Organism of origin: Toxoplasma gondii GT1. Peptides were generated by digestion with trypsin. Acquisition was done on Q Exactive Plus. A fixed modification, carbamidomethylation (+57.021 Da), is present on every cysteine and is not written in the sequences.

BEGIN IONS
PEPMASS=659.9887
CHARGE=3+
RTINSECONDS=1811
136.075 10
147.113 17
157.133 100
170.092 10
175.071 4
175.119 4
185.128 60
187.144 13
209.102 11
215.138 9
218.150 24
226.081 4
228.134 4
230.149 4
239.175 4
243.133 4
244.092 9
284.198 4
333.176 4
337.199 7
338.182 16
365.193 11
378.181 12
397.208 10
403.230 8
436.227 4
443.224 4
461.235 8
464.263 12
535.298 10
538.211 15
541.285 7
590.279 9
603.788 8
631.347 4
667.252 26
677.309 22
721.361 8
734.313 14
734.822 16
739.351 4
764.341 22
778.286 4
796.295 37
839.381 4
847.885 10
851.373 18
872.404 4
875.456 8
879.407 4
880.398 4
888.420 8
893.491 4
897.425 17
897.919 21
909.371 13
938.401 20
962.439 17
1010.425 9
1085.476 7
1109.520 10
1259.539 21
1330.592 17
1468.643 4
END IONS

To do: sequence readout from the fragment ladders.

The precursor ion (m/z 659.9887, charge 3+) has a neutral mass of 1976.944 Da.

We read the y series from the C-terminus, starting from water plus a proton (19.018):
y1 147.113: +128.095 = K
y2 218.150: +71.037 = A
y3 333.176: +115.026 = D
y4 461.235: +128.059 = Q
y5 590.279: +129.044 = E
y6 677.309: +87.030 = S
y7 764.341: +87.032 = S
y8 851.373: +87.032 = S
y9 938.401: +87.028 = S
y10 1085.476: +147.075 = F
y12 1259.539: +174.063 = tentatively S + S
Taking the last y ion from MH+ leaves 718.41 = a stretch that the mass alone does not identify

b ladder, starting at 1.007 for a proton, read from the N-terminus:
b2 185.128: +184.121 = maybe A + L/I; order not shown
b3 284.198: +99.070 = V
b 893.491: +609.293 = a stretch that the mass alone does not identify

b 284.198 plus y 1259.539 differs from the neutral mass plus two protons by 435.22 = a stretch that the mass alone does not identify

These steps get as far as [184.121]V[435.22][174.063]FSSSSEQDAK, leaving the gaps open.

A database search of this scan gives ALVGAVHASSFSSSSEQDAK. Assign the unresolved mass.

The gap of 184.121 is AL, calculated 184.121.
The gap of 435.22 is GAVHA, calculated 435.223.
The gap of 174.063 is SS, calculated 174.064.
The whole peptide comes to 1976.944 Da, against 1976.944 measured.

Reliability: very high, 99%
Explained peaks:
a2 157.133
b2 185.128
y2 218.150
y7 764.341
y6 677.309
y18 2+ isotope 897.919
y12 1259.539
y9 938.401
y8 851.373
y1 147.113
y18 2+ 897.425
y14 2+ 734.313
internal GAVH 365.193
internal HA 209.102
y17 2+ 847.885
internal QD 244.092
y5 590.279
y4 461.235
y18-H2O 2+ 888.420
y10 1085.476
y3 333.176
b3 284.198
internal VGA 228.134
b10 893.491
b18-NH3 2+ 872.404
y4-H2O 443.224
internal SS 175.071